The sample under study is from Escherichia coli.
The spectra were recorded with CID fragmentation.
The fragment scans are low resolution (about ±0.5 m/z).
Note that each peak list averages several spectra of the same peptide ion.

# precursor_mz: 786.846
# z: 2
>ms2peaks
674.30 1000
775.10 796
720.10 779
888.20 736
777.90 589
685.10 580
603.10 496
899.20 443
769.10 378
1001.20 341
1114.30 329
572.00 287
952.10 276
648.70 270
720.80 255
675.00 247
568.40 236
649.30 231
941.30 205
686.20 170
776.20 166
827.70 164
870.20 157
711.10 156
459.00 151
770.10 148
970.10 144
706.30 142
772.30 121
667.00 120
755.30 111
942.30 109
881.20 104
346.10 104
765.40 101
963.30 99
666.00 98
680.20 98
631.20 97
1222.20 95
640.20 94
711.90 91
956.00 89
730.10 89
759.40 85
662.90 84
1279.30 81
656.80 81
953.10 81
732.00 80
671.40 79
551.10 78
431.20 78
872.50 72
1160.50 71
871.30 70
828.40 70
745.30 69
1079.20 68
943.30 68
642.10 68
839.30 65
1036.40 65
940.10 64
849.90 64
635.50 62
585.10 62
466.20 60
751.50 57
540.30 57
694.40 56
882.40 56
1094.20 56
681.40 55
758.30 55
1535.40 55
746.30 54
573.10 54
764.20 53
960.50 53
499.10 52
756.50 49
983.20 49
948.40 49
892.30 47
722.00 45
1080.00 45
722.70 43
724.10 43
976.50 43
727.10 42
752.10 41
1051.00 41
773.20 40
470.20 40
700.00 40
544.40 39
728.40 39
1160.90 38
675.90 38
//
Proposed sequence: DDDILILTADHGC[+57.0215]D [secure]
Theoretical neutral mass: 1571.6774 Da | Share of listed intensity explained: 54% | Bond coverage: 9 of 13 | From protein: Phosphopentomutase (deoB, P0A6K6) | Position in protein: 338-351 | Protein's organism: Escherichia coli | Stretches of unproven order: D10-H11, C13-D14
Fragment matches:
mz,ion
346.10,b(3)
459.00,b(4)
572.00,b(5)
573.10,b(5)+i
585.10,y(5)-18
603.10,y(5)
640.20,b(12)^2
667.00,b(6)-18
674.30,y(6)
685.10,b(6)
686.20,b(6)+i
720.10,b(13)^2 or y(13)-18^2
775.10,y(7)
776.20,y(7)+i
777.90,precursor-18^2
870.20,y(8)-18
881.20,b(8)-18
888.20,y(8)
899.20,b(8)
970.10,b(9)
983.20,y(9)-18
1001.20,y(9)
1114.30,y(10)
1222.20,b(11)
1279.30,b(12)